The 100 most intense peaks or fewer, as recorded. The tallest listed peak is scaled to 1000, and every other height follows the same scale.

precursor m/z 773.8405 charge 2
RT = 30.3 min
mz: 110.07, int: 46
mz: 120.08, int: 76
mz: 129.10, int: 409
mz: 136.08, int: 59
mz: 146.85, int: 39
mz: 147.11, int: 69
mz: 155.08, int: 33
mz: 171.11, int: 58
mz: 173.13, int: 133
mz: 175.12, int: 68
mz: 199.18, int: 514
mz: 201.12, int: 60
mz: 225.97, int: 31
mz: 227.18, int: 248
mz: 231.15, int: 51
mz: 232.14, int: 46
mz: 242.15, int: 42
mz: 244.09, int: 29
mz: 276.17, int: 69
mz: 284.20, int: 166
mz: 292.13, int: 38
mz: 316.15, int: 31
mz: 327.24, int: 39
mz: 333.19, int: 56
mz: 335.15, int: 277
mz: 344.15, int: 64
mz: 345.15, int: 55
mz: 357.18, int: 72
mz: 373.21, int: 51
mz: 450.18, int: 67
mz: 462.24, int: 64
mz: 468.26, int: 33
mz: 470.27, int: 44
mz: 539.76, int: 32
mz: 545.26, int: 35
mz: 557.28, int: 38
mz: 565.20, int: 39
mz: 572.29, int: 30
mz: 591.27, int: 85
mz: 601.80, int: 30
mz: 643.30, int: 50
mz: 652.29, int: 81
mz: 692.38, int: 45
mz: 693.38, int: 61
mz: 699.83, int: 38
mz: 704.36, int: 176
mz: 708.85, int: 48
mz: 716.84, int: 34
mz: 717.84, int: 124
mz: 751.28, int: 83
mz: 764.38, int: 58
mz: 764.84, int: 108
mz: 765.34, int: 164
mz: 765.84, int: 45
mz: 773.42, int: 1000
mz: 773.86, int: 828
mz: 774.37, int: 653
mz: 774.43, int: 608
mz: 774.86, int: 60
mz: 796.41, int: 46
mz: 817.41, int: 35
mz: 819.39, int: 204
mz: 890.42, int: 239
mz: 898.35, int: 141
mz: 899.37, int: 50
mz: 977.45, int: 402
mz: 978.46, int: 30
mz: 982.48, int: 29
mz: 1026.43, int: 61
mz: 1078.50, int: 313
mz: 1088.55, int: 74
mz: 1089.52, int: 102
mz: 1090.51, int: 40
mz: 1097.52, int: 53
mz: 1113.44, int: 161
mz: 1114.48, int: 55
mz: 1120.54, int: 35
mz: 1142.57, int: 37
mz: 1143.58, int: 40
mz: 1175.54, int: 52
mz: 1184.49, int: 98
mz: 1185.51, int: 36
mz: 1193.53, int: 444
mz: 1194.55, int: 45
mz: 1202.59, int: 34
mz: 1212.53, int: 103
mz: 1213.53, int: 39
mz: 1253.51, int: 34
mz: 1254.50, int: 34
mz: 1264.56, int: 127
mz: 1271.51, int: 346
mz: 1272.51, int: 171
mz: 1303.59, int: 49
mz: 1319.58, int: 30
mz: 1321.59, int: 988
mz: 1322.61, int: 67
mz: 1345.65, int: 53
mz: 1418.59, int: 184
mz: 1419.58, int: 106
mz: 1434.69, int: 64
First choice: KFSASQFWDDC(cam)R
How sure: 0.99
Mods: carbamidomethylation on C11 | Calculated mass: 1545.6671 Da | Explained intensity: 20% | Observed mass: 1545.666 Da | Order not shown by the fragments: none
Peak identities:
  175.12 y1
  335.15 y2
  450.18 y3
  565.20 y4
  751.28 y5
  898.35 y6
  1026.43 y7
  1113.44 y8
  1184.49 y9
  1271.51 y10
  1418.59 y11
  276.17 b2
  796.41 b7
  982.48 b8
  1097.52 b9
  1212.53 b10
  1253.51 y10-H2O
  764.84 precursor-H2O²⁺
  765.34 precursor-NH3²⁺
  120.08 immonium F
  765.84 precursor-NH3²⁺ 13C
  1213.53 b10 13C
  1272.51 y10 13C
  1419.58 y11 13C
Probably co-isolated: ILGADTSADLEETGR (2+, m/z 774.38): b2 227.18, y2 232.14, b3 284.20, y3 333.19, b5 470.27, y5 591.27, y6 704.36, y7 819.39, y8 890.42, y9 977.45, y10 1078.50, y11 1193.53, y12 1264.56, y13 1321.59

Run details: The sample was sourced from Scophthalmus maximus. Sample details: material: liver lipid droplets; time: 48 hours post-injection; treatment: PBS injection (control). Protein cleavage by trypsin. MS2 spectra: HCD, acquired on Q Exactive HF.